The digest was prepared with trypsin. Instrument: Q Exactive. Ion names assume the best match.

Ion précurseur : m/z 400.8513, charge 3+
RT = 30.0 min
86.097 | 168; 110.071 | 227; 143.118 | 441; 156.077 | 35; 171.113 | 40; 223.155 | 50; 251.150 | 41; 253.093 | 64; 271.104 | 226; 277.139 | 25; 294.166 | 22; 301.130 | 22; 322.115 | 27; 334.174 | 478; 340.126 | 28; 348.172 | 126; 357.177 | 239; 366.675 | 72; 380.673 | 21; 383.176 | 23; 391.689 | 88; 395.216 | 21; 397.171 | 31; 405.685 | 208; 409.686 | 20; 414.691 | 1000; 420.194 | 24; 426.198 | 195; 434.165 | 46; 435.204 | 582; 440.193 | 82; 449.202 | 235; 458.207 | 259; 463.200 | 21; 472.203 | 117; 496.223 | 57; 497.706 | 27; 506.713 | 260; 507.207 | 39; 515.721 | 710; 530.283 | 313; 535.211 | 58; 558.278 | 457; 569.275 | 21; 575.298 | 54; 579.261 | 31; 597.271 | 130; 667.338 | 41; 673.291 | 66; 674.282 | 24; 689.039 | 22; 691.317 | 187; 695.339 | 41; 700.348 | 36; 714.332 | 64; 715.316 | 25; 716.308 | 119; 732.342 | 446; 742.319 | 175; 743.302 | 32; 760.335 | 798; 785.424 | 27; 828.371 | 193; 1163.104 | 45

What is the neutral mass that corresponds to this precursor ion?
Neutral mass = 3 × (m/z − 1.00728) = 1199.532 Da.

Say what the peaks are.
86.097 [immonium L/I], 110.071 [immonium H], 143.118 [a2], 171.113 [b2], 253.093 [y2-H2O], 271.104 [y2], 294.166 [internal-HR], 301.130 [internal-YH], 322.115 [internal-SDH-H2O], 340.126 [internal-SDH], 395.216 [internal-HRT], 405.685 [y6-H2O 2+], 414.691 [y6 2+], 434.165 [y3], 463.200 [y7-H2O 2+], 472.203 [y7 2+], 496.223 [internal-SDHR], 506.713 [y8-H2O 2+], 507.207 [y8-NH3 2+], 515.721 [y8 2+], 535.211 [y4], 558.278 [internal-HRTY], 674.282 [y5-NH3], 691.317 [y5], 828.371 [y6]

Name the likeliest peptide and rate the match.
{"GLSDHRTYHD": "99%"}

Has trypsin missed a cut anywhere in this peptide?
The number of missed sites is 1: after R6.

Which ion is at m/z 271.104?
mz=271.104; ion=y2; description=the last 2 residues (HD), charge 1+